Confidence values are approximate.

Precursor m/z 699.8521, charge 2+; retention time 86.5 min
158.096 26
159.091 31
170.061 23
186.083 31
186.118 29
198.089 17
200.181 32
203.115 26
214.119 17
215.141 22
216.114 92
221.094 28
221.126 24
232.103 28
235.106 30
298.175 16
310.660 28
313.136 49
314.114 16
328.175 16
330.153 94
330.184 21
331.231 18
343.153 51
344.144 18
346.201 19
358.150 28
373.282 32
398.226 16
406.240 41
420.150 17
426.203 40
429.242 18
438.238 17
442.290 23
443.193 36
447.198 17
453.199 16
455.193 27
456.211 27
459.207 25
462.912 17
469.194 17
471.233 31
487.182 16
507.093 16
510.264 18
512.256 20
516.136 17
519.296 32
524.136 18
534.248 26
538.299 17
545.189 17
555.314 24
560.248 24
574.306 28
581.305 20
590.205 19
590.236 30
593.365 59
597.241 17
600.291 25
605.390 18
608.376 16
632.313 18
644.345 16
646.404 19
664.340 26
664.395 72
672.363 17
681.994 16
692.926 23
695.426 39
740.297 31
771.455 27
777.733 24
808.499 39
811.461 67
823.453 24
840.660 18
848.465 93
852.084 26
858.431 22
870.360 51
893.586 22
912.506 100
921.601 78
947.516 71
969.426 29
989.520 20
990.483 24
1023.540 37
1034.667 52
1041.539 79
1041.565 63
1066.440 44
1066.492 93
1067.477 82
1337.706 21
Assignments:
159.091	imm(W)
330.153	a4
358.150	b4
373.282	y3
406.240	y7^2+
593.365	y5
664.395	y6
811.461	y7
912.506	y8
1023.540	y9-18
1041.565	y9
Peptide call: GGGWETFAGYLLK (0.99)
Calculated mass: 1397.6980 Da
Precursor mass error: -5.9 ppm
Backbone bonds with an ion: 6 of 12
Termini: one end was not made by the enzyme
Order not shown by the fragments: G1-W4, G9-Y10, L11-K13

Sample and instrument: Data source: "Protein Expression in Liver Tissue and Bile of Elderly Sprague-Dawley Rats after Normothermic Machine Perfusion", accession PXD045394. The sample originates from Rattus norvegicus. The sample: strain: Sprague-Dawley; material: liver tissue. The digesting enzyme was trypsin. Instrument of acquisition: impact II.